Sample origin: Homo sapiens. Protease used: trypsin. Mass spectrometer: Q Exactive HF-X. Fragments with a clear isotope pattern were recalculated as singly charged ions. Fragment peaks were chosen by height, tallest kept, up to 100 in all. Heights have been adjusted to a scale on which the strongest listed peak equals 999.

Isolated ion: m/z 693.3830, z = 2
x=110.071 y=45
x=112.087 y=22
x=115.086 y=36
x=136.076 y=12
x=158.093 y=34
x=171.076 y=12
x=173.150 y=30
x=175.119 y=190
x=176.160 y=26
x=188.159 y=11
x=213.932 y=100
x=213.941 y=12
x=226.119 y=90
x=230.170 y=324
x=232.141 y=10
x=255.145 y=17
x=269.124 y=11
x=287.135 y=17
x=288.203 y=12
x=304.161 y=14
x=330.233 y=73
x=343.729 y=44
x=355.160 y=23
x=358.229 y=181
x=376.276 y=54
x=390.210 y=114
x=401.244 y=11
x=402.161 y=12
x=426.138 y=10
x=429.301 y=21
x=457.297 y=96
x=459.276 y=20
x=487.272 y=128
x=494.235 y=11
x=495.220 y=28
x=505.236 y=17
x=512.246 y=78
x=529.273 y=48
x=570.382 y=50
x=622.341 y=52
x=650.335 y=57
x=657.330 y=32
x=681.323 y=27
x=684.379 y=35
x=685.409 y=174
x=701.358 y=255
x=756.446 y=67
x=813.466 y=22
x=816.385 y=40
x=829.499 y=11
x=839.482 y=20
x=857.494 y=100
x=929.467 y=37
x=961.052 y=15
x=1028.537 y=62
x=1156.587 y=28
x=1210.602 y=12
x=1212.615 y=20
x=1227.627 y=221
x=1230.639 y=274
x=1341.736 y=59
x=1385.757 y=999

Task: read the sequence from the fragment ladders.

The neutral mass of the precursor (m/z 693.3830, 2+) is 1384.751 Da.

The y-ion series, read from the C-terminus, with a start of 19.018 (water plus a proton):
y1 175.119: +156.101 = R
y2 304.161: +129.042 = E
y4 529.273: +225.112 = a gap (could be P + Q, in either order)
y6 701.358: +172.085 = a gap (could be A + T, in either order)
y7 816.385: +115.027 = D
y8 929.467: +113.082 = L/I
y9 1028.537: +99.070 = V
Delta mass, final y ion to intact peptide (MH+): 357.22 = Q with the terminal +229.16

b ladder, starting at 1.007 for a proton, read from the N-terminus:
b1 358.229: +357.222 = Q with the terminal +229.16
b2 457.297: +99.068 = V
b3 570.382: +113.085 = L/I
b4 685.409: +115.027 = D
b5 756.446: +71.037 = A
b6 857.494: +101.048 = T

The steps fix (tmt)-QVLDAT[gap 225.112]ER, where a mass stands for residues that they leave open. L = Leu or Ile.

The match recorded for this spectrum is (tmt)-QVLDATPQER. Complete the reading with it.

- PQ: calculated 225.111, observed 225.112
Total: 1384.751 Da calculated, 1384.751 Da from the precursor.

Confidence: firm
Fragment ions: 1385.757 = p, 230.170 = whole tag, 701.358 = y6, 175.119 = y1, 358.229 = b1, 685.409 = b4, 857.494 = b6, 457.297 = b2, 512.246 = y4-NH3, 330.233 = a1, 756.446 = b5, 1028.537 = y9, 570.382 = b3, 529.273 = y4, 816.385 = y7, 929.467 = y8, 684.379 = p-H2O++, 158.093 = y1-NH3, 355.160 = PQE internal, 112.087 = immonium R-NH3, 429.301 = a2, 839.482 = b6-H2O, 287.135 = y2-NH3, 304.161 = y2, 829.499 = a6